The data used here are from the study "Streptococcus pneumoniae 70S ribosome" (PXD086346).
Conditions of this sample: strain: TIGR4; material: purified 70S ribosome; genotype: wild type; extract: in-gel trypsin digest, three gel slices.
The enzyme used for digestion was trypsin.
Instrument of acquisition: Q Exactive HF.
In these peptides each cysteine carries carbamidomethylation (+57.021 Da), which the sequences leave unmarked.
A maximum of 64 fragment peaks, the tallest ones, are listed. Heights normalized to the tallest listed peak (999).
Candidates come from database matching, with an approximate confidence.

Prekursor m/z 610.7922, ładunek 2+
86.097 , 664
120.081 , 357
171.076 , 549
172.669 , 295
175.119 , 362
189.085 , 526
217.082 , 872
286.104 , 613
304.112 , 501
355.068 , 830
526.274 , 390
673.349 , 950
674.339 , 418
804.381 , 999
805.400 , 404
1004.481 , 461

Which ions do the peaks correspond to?
m/z 86.097: imm. L/I
m/z 120.081: imm. F
m/z 175.119: y1
m/z 189.085: a2
m/z 217.082: b2
m/z 286.104: b3-H2O
m/z 304.112: b3
m/z 526.274: y4
m/z 673.349: y5
m/z 804.381: y6

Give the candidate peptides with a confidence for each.
TDSLMFFGFR
Posterior probability: 99%
Not ruled out: none close

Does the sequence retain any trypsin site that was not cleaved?
Missed cleavages: none.

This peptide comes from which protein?
Phosphatidylglycerol--prolipoprotein diacylglyceryl transferase (lgt, Q97Q19), residues 219 to 228.

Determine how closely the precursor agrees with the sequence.
Computed m/z 610.7921, giving +0.2 ppm error.